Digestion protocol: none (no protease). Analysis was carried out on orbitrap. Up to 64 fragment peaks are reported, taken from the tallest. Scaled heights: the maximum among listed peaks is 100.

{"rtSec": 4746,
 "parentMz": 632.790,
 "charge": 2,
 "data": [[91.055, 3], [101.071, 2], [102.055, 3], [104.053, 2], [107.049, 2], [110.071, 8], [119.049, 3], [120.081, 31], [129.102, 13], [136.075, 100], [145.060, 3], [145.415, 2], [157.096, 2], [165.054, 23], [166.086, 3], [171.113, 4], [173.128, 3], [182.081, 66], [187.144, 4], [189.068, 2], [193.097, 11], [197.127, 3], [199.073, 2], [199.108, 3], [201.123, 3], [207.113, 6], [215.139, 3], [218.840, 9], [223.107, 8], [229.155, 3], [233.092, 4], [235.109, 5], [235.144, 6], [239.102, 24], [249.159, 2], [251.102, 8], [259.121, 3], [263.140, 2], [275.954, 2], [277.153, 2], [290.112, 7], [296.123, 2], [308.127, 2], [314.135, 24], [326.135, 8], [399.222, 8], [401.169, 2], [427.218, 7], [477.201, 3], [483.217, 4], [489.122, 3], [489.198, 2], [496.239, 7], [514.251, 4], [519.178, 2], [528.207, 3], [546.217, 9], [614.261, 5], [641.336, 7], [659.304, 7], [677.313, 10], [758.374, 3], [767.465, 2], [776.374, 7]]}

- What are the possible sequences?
  PTDISYVYSGY (very strong)

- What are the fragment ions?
  136.075 imm(Y), 182.081 y1+, 239.102 y2+, 314.135 b3+, 677.313 b6+, 251.102 int. SY, 223.107 int. SY-CO, 326.135 y3+, 399.222 a4+, 659.304 b6-H2O+, 496.239 b5-H2O+, 427.218 b4+, 235.144 int. YV-CO, 514.251 b5+, 233.092 int. SY-H2O, 171.113 a2+, 201.123 int. IS, 145.060 int. SG, 758.374 b7-H2O+, 199.108 b2+, 173.128 int. IS-CO, 296.123 b3-H2O+, 489.198 y4+, 263.140 int. YV, 308.127 y3-H2O+

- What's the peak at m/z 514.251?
  Peak m/z 514.251 -> b5+: the first 5 residues (PTDIS), charge 1+.

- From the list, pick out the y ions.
  y1, y2, y3 and y4.

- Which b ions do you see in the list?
  b2, b3, b4, b5 and b6.

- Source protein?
  Vacuolar protein sorting-associated protein 33A (VPS33A, Q96AX1), residues 482 to 492.